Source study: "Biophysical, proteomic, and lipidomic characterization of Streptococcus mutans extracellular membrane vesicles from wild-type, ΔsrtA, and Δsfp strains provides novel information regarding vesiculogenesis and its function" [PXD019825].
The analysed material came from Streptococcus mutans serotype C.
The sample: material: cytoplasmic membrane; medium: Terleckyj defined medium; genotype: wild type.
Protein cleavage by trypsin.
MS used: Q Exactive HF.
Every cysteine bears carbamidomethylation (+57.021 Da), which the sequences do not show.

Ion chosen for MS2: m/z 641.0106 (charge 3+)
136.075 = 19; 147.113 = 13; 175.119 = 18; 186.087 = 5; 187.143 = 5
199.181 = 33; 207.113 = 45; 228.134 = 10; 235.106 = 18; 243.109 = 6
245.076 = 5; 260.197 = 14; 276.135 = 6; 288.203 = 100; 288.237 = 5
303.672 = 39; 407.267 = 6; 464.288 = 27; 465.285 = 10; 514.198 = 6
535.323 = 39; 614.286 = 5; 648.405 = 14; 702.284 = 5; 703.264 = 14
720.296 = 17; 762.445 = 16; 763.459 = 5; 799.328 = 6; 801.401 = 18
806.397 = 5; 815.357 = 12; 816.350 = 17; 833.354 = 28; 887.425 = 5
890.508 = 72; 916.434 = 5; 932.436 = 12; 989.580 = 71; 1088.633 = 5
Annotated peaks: y1 at 147.113 | internal GQ at 186.087 | a2 at 207.113 | internal NL at 228.134 | b2 at 235.106 | internal GAN at 243.109 | y2 at 260.197 | internal AGF at 276.135 | y3 at 407.267 | y4 at 464.288 | y5 at 535.323 | y6 at 648.405 | b7-H2O at 702.284 | b7-NH3 at 703.264 | b7 at 720.296 | y7 at 762.445 | b8-H2O at 815.357 | b8-NH3 at 816.350 | y9 at 890.508 | b9 at 932.436 | y10 at 989.580 | y11 at 1088.633
Best match: SFGQEGNLVVGANIAGFLK - 99%
Modifications: none | Elemental formula: C87H137N23O26 | Calculated mass: 1920.0105 Da | Precursor mass error: -0.3 ppm | Matched intensity: 59% | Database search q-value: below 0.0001 | Protein match: Glutamate dehydrogenase (gdhA, A0AAX1K488) | Protein positions: 420-438 | Measured neutral mass: 1920.010 Da | Residues whose order the peaks leave open: S1-F2, G3-N7, G11-A12